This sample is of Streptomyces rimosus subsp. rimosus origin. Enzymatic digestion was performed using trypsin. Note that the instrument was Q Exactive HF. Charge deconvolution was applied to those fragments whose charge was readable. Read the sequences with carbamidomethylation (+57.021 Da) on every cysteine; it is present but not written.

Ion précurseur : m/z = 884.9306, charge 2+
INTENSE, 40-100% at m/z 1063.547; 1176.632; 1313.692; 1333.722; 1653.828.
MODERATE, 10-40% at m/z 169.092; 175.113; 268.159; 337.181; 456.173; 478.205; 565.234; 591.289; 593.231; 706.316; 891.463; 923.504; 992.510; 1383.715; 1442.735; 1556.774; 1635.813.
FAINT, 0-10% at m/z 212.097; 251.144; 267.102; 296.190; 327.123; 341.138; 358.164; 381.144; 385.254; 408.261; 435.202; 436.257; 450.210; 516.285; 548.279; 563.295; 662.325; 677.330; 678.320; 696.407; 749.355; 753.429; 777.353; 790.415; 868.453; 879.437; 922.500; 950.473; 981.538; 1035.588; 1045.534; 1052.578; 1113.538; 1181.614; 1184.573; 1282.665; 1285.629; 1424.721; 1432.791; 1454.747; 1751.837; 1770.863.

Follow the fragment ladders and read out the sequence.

A precursor at m/z 884.9306 with charge 2+ means a neutral mass of 1767.847 Da.

y fragments, read from the C-terminus, starting with one water and one proton (19.018):
y 435.202: +416.184 = a gap, not read here
y 677.330: +242.128 = a gap consistent with E + L/I, or K + N
y 790.415: +113.085 = L/I
y 891.463: +101.048 = T
y 992.510: +101.047 = T
y 1063.547: +71.037 = A
y 1176.632: +113.085 = L/I
y 1313.692: +137.060 = H
y 1442.735: +129.043 = E
y 1556.774: +114.039 = N
y 1653.828: +97.054 = P
Subtract the last y ion from the whole peptide (MH+): 115.03 = D

Here is the b series, read from the N-terminus and starting from a proton (1.007):
b 456.173: +455.166 = a gap, not read here
b 593.231: +137.058 = H
b 706.316: +113.085 = L/I
b 777.353: +71.037 = A

Sequence with mass gaps: DPNEHLATTL[gap 242.128][gap 416.184]. Mass does not tell L from I, so L stands for either.

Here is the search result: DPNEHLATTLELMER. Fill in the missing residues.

EL accounts for the 242.128 gap (calc. 242.127).
MER accounts for the 416.184 gap (calc. 416.184).
Calculated mass 1767.846 Da; observed 1767.847 Da.

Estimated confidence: 99%
Ions assigned: 435.202 is y3; 456.173 is b4; 478.205 is int(PNEH); 565.234 is a5; 591.289 is int(PNEHL); 593.231 is b5; 662.325 is int(PNEHLA); 677.330 is y5; 678.320 is a6; 706.316 is b6; 749.355 is a7; 777.353 is b7; 790.415 is y6; 891.463 is y7; 992.510 is y8; 1045.534 is y9-H2O; 1063.547 is y9; 1176.632 is y10; 1313.692 is y11; 1424.721 is y12-H2O; 1442.735 is y12; 1556.774 is y13; 1635.813 is y14-H2O; 1653.828 is y14